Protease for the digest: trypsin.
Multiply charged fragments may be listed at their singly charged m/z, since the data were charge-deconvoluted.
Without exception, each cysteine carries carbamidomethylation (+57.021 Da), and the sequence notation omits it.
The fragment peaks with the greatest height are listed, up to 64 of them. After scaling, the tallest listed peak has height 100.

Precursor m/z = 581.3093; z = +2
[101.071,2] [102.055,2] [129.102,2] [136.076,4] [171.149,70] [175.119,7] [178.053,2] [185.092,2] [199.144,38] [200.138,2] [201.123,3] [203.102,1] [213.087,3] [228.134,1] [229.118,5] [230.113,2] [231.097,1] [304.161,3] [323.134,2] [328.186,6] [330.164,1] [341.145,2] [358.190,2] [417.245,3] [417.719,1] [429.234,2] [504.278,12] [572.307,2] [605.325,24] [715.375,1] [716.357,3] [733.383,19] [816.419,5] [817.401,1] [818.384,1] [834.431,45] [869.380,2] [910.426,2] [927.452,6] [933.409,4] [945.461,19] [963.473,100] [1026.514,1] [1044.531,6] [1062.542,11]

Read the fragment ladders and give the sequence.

The 2+ precursor at m/z 581.3093 corresponds to a neutral mass of 1160.604 Da.

Stepping through the y ions from the C-terminus, beginning from water plus a proton (19.018):
y1 175.119: +156.101 = R
y2 304.161: +129.042 = E
y3 417.245: +113.084 = L/I
y4 504.278: +87.033 = S
y5 605.325: +101.047 = T
y6 733.383: +128.058 = Q
y7 834.431: +101.048 = T
y8 963.473: +129.042 = E
y9 1062.542: +99.069 = V
Spacing between the final y ion and MH+: 99.07 = V

b series | from N-terminus | start H+ (1.007):
b2 199.144: +198.137 = maybe V + V
b3 328.186: +129.042 = E
b4 429.234: +101.048 = T

The spectrum matches VVETQTSLER, whose calculated mass is 1160.604 Da. These steps cannot tell L from I.

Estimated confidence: 99%
Peak assignments:
  175.119 y1 +R
  304.161 y2 +E
  417.245 y3 +L
  504.278 y4 +S
  605.325 y5 +T
  733.383 y6 +Q
  834.431 y7 +T
  417.719 y7^2+
  963.473 y8 +E
  1062.542 y9 +V
  199.144 b2 +VV
  328.186 b3 +E
  429.234 b4 +T
  715.375 y6-18
  716.357 y6-17
  358.190 y6-18^2+
  816.419 y7-18
  817.401 y7-17
  945.461 y8-18
  1044.531 y9-18
  171.149 a2
  572.307 p-18^2+
  201.123 internal SL
  203.102 internal ET-28
  213.087 internal ET-18
  229.118 internal VE
  230.113 internal TQ
  231.097 internal ET
  330.164 internal VET
  101.071 imm. Q
  102.055 imm. E